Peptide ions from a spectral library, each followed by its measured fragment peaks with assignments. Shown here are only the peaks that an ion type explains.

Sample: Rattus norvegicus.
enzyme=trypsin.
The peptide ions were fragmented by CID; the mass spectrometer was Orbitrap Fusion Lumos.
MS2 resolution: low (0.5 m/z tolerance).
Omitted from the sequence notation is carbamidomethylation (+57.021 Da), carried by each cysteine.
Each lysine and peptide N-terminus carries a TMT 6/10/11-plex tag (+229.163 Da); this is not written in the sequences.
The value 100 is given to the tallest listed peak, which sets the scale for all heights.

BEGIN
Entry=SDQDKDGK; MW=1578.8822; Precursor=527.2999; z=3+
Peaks
[376.4,4] (y1)
[432.2,28] (b2)
[433.3,41] (y2)
[434.2,6] (y2 M+1)
[453.2,64] (y4(2+))
[517.0,12] (b5(2+))
[521.5,29] (parent-H2O(3+))
[548.3,4] (y3)
[560.2,2] (b3)
[574.6,100] (b6(2+) or y6(2+))
[632.4,4] (y7(2+))
[675.3,42] (b4)
END
Probability: 99%

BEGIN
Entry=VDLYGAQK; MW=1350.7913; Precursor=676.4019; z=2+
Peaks
[301.3,10] (a1)
[329.2,16] (b1)
[376.3,23] (y1)
[444.2,100] (b2)
[487.3,5] (y2-NH3)
[504.4,14] (y2)
[529.3,8] (a3)
[557.4,37] (b3)
[575.4,13] (y3)
[632.4,52] (y4)
[667.5,50] (parent-H2O(2+))
[692.4,6] (a4)
[720.4,36] (b4)
[777.4,14] (b5)
[795.5,48] (y5)
[796.5,9] (y5 M+1)
[848.4,15] (b6)
[849.4,5] (b6 M+1)
[908.5,92] (y6)
[909.5,10] (y6 M+1)
[976.5,26] (b7)
[1023.6,51] (y7)
END
Probability: 99%

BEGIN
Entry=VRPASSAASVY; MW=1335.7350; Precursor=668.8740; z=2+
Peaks
[281.2,4] (y2)
[329.2,2] (b1)
[485.3,21] (b2)
[519.8,28] (b9-H2O(2+))
[528.8,96] (b9(2+))
[564.3,20] (b3-H2O)
[569.3,100] (b10-H2O(2+))
[578.4,95] (b10(2+))
[659.9,31] (parent-H2O(2+))
[684.4,7] (y7)
[827.5,3] (b6)
[852.4,4] (y9)
[870.6,3] (a7)
[898.5,8] (b7)
[969.6,17] (b8)
[1008.5,2] (y10)
[1038.6,13] (b9-H2O)
[1056.7,30] (b9)
[1155.7,7] (b10)
END
Probability: 99%